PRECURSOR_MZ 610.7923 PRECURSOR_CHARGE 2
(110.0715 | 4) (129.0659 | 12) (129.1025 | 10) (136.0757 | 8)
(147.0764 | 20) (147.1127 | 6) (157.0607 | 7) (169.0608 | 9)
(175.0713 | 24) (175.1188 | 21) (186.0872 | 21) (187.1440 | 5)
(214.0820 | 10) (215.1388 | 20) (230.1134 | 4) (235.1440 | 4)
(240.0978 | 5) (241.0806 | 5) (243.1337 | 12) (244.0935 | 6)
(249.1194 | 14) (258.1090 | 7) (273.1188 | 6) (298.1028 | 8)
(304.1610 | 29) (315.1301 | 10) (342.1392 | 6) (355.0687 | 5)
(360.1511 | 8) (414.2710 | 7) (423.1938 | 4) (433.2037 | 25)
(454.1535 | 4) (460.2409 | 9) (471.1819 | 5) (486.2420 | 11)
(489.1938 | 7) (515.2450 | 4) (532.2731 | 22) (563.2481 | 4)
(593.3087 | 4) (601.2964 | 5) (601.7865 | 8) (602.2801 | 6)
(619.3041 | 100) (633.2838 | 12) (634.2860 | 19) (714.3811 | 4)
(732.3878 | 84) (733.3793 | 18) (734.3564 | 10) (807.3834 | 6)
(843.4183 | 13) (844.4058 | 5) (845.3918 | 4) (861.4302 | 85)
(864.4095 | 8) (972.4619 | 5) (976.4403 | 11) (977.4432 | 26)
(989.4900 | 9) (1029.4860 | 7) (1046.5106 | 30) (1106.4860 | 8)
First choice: SSGQELSVEER - 0.99
Modifications: none
Elemental formula: C48H81N15O22
Calculated mass: 1219.5681 Da
Precursor mass error: +1.6 ppm
Explained intensity: 72%
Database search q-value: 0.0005
Specificity: one end was not made by the enzyme
Order taken from the database: none
Assignments: [(175.1188, "y1"), (304.1610, "y2"), (433.2037, "y3"), (532.2731, "y4"), (619.3041, "y5"), (732.3878, "y6"), (861.4302, "y7"), (989.4900, "y8"), (1046.5106, "y9"), (175.0713, "b2"), (360.1511, "b4"), (489.1938, "b5"), (602.2801, "b6"), (515.2450, "y4-NH3"), (601.2964, "y5-H2O"), (714.3811, "y6-H2O"), (843.4183, "y7-H2O"), (844.4058, "y7-NH3"), (972.4619, "y8-NH3"), (486.2420, "y8-H2O²⁺"), (1029.4860, "y9-NH3"), (157.0607, "b2-H2O"), (214.0820, "b3-H2O"), (342.1392, "b4-H2O"), (471.1819, "b5-H2O"), (147.0764, "a2"), (601.7865, "p-H2O²⁺"), (186.0872, "internal-GQ"), (215.1388, "internal-EL-CO"), (230.1134, "internal-QE-CO"), (240.0978, "internal-QE-H2O"), (243.1337, "internal-EL"), (258.1090, "internal-QE"), (273.1188, "internal-SGQ"), (315.1301, "internal-GQE")]

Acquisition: Sample: Saccharomyces cerevisiae. Digested with trypsin. For these measurements the instrument was Q Exactive HF and fragmentation was done by HCD.